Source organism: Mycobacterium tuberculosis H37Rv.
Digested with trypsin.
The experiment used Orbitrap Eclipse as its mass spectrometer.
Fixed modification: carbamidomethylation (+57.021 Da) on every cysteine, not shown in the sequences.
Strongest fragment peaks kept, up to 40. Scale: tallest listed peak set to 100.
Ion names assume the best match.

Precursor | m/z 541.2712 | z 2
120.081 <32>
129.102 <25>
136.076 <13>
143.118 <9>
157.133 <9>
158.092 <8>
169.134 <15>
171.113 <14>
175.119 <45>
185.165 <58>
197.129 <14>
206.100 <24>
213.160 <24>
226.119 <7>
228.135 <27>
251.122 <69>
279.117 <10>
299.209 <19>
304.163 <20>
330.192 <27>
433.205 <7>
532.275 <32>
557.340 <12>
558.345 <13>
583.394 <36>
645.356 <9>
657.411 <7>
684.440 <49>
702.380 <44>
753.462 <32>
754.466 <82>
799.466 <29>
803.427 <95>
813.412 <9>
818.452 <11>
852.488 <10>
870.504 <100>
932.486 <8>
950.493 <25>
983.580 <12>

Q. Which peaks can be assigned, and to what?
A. 175.119 (y1 +R); 304.163 (y2 +E); 433.205 (y3 +E); 532.275 (y4 +V); 645.356 (y5 +I); 702.380 (y6 +G); 803.427 (y7 +T); 950.493 (y8 +F); 279.117 (b2 +MF); 158.092 (y1-NH3); 932.486 (y8-H2O); 251.122 (a2); 120.081 (F immonium)

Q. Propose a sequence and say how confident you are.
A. MFTGIVEER
ID confidence: 99%
Another precursor seems to contribute: VLADTPVIVR/2 at m/z 541.83, with 213.160 (b2); 583.394 (y5); 684.440 (y6); 799.466 (y7); 870.504 (y8)